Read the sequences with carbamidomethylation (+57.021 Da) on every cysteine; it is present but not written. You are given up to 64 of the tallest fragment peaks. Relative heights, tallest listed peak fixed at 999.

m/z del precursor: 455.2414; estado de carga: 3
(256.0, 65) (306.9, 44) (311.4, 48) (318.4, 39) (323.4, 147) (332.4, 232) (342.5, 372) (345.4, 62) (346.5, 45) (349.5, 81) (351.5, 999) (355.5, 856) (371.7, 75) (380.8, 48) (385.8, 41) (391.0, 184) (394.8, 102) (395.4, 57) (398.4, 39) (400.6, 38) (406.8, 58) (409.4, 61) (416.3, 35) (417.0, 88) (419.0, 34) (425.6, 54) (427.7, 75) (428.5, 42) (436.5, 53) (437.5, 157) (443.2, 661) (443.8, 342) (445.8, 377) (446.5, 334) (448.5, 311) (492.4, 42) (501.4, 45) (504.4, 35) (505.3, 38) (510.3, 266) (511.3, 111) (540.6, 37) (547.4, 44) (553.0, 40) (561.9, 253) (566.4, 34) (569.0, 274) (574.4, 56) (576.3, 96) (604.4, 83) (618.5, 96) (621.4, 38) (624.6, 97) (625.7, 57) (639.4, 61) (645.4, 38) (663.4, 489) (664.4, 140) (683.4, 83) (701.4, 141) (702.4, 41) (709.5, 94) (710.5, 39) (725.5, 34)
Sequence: AGHAPAASPGTTGIR
Probability correct: 0.99
Chemical formula: C57H94N20O19 | Calculated mass: 1362.7004 Da | Mass error: +1.4 ppm | Bonds covered: 7 of 14 | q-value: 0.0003 | Measured neutral mass: 1362.702 Da
Interpreted peaks:
- b8-H2O++, 323.4
- b8++, 332.4
- y7++, 351.5
- y8++, 394.8
- y4+, 446.5
- b12++, 510.3
- y5+, 547.4
- b7+, 576.3
- y6+, 604.4
- y13++, 618.5
- b8+, 663.4
- b8+ isotope, 664.4
- y7+, 701.4
- y7+ isotope, 702.4

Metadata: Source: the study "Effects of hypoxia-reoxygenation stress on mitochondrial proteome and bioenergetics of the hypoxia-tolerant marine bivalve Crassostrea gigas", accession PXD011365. Sample origin: Magallana gigas. Experimental condition: material: gill mitochondria; extract: phosphoprotein-enriched mitochondrial proteins. Proteolysis: trypsin. Expect fragment mass errors of up to 0.5 m/z.